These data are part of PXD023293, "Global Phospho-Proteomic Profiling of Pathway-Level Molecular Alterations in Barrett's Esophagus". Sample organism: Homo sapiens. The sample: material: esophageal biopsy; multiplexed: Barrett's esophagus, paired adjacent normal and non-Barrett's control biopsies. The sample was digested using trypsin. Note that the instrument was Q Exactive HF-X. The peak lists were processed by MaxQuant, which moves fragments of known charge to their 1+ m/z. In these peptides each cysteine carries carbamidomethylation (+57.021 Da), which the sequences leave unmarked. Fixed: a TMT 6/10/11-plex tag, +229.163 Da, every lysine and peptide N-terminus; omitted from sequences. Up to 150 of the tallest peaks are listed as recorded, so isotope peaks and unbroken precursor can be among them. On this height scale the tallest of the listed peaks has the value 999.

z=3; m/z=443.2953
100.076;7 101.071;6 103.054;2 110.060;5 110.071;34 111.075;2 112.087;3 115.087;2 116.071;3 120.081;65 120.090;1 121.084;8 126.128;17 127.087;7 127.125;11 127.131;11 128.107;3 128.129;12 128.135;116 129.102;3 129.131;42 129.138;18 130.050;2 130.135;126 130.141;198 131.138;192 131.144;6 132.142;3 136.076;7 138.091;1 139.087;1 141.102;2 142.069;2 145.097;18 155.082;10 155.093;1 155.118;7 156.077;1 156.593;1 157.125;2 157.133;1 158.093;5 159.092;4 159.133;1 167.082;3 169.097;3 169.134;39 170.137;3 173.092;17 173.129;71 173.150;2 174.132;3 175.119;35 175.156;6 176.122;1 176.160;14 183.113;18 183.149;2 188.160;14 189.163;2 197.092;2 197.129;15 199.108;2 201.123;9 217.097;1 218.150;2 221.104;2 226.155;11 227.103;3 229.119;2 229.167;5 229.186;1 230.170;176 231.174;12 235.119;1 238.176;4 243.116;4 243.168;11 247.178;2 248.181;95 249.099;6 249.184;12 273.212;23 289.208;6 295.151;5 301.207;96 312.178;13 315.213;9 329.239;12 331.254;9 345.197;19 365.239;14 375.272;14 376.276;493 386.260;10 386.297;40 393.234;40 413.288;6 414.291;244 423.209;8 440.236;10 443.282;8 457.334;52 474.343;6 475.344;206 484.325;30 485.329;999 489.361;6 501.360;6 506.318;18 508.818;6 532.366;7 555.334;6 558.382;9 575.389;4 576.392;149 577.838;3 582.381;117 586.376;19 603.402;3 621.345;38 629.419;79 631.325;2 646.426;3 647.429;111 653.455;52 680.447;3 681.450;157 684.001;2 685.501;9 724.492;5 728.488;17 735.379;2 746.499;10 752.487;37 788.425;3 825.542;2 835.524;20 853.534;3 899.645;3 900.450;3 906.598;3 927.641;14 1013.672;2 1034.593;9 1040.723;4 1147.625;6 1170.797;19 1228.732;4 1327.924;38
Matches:
#1 ALAPVATVK (confidence 99%)
Mods: only the fixed ones | Formula: C56[13C]8H112N12[15N]2O15 | Error: +0.0 ppm | Explained intensity: 82% | Bonds covered: 8 of 8 | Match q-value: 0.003 | From protein: Gastric triacylglycerol lipase (LIPF, P07098) | Protein positions: 197-205 | Protein's organism: Homo sapiens | Neutral mass: 1326.864 Da | Stretches of unproven order: none
Ion assignments:
376.276: y1+
475.344: y2+
238.176: y2++
576.392: y3+
647.429: y4+
746.499: y5+
301.207: b1+
414.291: b2+
485.329: b3+
582.381: b4+
681.450: b5+
752.487: b6+
853.534: b7+
558.382: y3-H2O+
629.419: y4-H2O+
315.213: y4-H2O++
728.488: y5-H2O+
365.239: y5-NH3++
825.542: y6-H2O+
835.524: b7-H2O+
273.212: a1+
386.297: a2+
457.334: a3+
653.455: a5+
724.492: a6+
141.102: int(AP-CO)
145.097: int(AT-CO)
155.082: int(AT-H2O)
169.097: int(AP)
169.134: int(PV-CO)
173.092: int(AT)
173.129: int(TV-CO)
183.113: int(TV-H2O)
197.129: int(PV)
201.123: int(TV)
230.170: cleaved tag
126.128: tag reporter
127.125: tag reporter
127.131: tag reporter
128.129: tag reporter
128.135: tag reporter
129.131: tag reporter
129.138: tag reporter
130.135: tag reporter
130.141: tag reporter
131.138: tag reporter
131.144: tag reporter
132.142: tag reporter 13C
170.137: int(PV-CO) 13C
174.132: int(TV-CO) 13C
231.174: cleaved tag 13C